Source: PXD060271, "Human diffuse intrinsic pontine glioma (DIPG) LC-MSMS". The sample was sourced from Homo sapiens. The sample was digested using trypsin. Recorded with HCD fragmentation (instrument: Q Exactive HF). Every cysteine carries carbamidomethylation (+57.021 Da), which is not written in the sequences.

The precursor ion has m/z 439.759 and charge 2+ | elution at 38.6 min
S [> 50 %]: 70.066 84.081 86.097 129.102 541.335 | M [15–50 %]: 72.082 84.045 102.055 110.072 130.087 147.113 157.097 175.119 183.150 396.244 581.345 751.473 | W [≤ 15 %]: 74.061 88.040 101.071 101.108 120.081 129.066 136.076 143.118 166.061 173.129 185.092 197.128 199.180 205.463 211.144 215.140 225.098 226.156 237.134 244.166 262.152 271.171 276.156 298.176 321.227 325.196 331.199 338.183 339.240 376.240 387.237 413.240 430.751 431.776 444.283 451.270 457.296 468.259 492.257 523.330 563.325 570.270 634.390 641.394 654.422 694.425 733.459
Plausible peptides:
* SPIIHSPK [confident, 99%]
PTMs: none
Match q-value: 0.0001
Protein: Pre-mRNA cleavage complex 2 protein Pcf11 (PCF11, O94913)
Protein positions: 489-496
Species: Homo sapiens
Order taken from the database: none
Matched peaks: {"imm(P)": 70.066, "imm(K-NH3)": 84.081, "imm(L/I)": 86.097, "imm(K)": 101.108, "imm(H)": 110.072, "y1-H2O": 129.102, "y1-NH3": 130.087, "y1": 147.113, "a2": 157.097, "b2": 185.092, "y2-H2O": 226.156, "y2": 244.166, "b3": 298.176, "y3": 331.199, "internal-IHS": 338.183, "y7-H2O 2+": 387.237, "y7 2+": 396.244, "precursor-H2O 2+": 430.751, "internal-IIHS": 451.270, "y4": 468.259, "y5-H2O": 563.325, "y5": 581.345, "y6": 694.425}